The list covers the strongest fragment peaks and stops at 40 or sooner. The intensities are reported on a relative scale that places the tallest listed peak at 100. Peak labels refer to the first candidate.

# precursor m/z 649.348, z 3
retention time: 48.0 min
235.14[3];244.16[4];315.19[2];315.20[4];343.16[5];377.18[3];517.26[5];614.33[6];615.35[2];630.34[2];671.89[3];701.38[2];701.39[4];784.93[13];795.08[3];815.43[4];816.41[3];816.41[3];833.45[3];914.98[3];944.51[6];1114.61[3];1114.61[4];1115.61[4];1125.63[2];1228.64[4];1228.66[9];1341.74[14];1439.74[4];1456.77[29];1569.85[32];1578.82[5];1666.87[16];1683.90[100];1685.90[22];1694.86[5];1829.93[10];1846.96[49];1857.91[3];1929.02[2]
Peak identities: 244.16 y2, 315.20 y3, 517.26 y5, 630.34 y6, 701.39 y7, 816.41 y8, 944.51 y9, 1114.61 y11, 1228.66 y12, 1341.74 y13, 1456.77 y14, 1569.85 y15, 1683.90 y16, 1846.96 y17, 377.18 b3, 1439.74 y14-NH3, 1666.87 y16-NH3, 833.45 y16-H2O++, 1829.93 y17-NH3, 914.98 y17-H2O++, 1228.64 b11-NH3, 614.33 b11-H2O++, 235.14 a2, 343.16 internal NLD, 1115.61 y11 iso1
Rank 1: VYNLDINGLKN(deam)ALSN(deam)APK (0.95)
PTMs: deamidation on N11 and deamidation on N15; Formula: C86H140N22O29; Calculated monoisotopic mass: 1945.0157 Da; Matched intensity: 81%; Observed mass: 1945.022 Da; Order not fixed by the main ion series: G8-L9, S14-N15, P17-K18

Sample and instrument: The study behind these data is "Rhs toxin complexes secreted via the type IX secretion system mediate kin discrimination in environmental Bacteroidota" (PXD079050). Taxon: Chryseobacterium nematophagum. Sample details: material: culture supernatant (secreted proteins); genotype: wild type; time: overnight culture; extract: TCA precipitation. The sample was digested using trypsin. Instrument for these spectra: timsTOF HT.